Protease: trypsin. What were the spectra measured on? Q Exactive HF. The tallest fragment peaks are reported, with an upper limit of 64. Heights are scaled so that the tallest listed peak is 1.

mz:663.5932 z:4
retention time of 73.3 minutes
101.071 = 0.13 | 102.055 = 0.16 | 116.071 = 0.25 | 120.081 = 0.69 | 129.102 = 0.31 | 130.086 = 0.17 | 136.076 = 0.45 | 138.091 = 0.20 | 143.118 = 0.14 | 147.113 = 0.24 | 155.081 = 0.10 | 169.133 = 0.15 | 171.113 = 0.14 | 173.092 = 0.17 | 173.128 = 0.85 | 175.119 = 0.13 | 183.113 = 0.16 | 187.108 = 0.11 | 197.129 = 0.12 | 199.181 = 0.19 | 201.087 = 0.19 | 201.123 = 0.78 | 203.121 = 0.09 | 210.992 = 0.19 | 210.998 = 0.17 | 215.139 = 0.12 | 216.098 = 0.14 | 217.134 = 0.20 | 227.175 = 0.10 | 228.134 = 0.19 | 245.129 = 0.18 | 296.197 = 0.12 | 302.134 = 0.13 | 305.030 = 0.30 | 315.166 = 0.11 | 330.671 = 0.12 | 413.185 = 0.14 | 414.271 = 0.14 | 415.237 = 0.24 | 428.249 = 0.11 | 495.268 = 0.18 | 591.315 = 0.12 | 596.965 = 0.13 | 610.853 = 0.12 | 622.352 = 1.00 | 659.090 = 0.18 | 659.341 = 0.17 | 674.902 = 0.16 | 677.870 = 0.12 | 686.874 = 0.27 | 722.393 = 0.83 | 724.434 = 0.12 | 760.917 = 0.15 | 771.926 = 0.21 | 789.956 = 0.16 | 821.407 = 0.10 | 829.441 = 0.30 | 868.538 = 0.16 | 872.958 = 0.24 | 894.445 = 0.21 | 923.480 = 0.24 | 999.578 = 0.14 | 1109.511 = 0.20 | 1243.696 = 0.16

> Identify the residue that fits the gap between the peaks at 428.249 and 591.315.
Delta = 163.066; match: tyrosine (Y) (residue mass 163.063).

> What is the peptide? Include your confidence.
1) ISLNYSQTSDVAEPFMNALRPGIK [near certain]

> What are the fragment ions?
101.07 imm Q | 102.06 imm E | 120.08 imm F | 129.10 y1-H2O | 130.09 y1-NH3 | 136.08 imm Y | 143.12 internal-VA-CO | 147.11 y1 | 155.08 internal-PG | 171.11 internal-VA | 173.09 internal-AE-CO | 173.13 a2 | 183.11 b2-H2O | 201.09 internal-AE | 201.12 b2 | 216.10 internal-SQ | 217.13 internal-PF-CO | 228.13 internal-LN | 245.13 internal-PF | 296.20 b3-H2O | 302.13 internal-SDV | 315.17 internal-SLN | 414.27 y4 | 415.24 y11^3+ | 428.25 b4 | 591.32 b5 | 622.35 y11^2+ | 659.09 p-H2O^4+ | 659.34 p-NH3^4+ | 677.87 y12-H2O^2+ | 686.87 y12^2+ | 722.39 y13^2+ | 771.93 y14^2+ | 829.44 y15^2+ | 868.54 y8 | 872.96 y16^2+ | 923.48 y17^2+ | 999.58 y9 | 1109.51 b10 | 1243.70 y11

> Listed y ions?
y1, y4, y8, y9, y11, y12, y13, y14, y15, y16 and y17.

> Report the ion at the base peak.
m/z 622.352 = y11^2+; the last 11 residues (PFMNALRPGIK), charge 2+.